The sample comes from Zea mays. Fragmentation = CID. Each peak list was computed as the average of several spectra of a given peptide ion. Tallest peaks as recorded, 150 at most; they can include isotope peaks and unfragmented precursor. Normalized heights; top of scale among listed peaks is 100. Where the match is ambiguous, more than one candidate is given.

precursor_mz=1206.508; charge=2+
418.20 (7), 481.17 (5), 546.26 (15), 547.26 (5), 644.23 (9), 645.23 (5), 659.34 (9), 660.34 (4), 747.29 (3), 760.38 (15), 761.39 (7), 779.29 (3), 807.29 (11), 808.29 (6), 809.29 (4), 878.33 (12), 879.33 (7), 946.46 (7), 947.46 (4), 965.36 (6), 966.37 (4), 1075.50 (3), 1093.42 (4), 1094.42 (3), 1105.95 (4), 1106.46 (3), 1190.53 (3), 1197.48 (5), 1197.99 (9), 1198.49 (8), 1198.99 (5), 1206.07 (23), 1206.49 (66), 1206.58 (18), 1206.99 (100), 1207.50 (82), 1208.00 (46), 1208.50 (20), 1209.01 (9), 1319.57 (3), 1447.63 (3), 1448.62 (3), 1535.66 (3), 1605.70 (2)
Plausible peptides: {"MAYDYYASGAEDEWTLQENR": "firm, 99%"}
Intensity explained: 85%
Cleavages seen: 13 of 19
Protein match: Glycolate oxidase 1 (GO1, A0A3L6E0R4)
Location: 21-40
Order taken from the database: M1-D4, G9-A10, E18-R20
Marked peaks:
y3: 418.20
y4: 546.26
y5: 659.34
y6: 760.38
y7: 946.46
y8: 1075.50
y9: 1190.53
y10: 1319.57
y12: 1447.63
y14: 1605.70
b4: 481.17
b5: 644.23
b6: 807.29
b7: 878.33
b8: 965.36
b10: 1093.42
a6: 779.29
precursor-H2O²⁺: 1197.48
precursor-NH3²⁺: 1197.99
precursor²⁺: 1206.49
y4+i: 547.26
b5+i: 645.23
y5+i: 660.34
y6+i: 761.39
b6+i: 808.29
b6+2i: 809.29
b7+i: 879.33
y7+i: 947.46
b8+i: 966.37
b10+i: 1094.42
precursor-NH3²⁺+i: 1198.49
precursor-NH3²⁺+2i: 1198.99
precursor²⁺+i: 1206.99
precursor²⁺+2i: 1207.50
precursor²⁺+3i: 1208.00
y12+i: 1448.62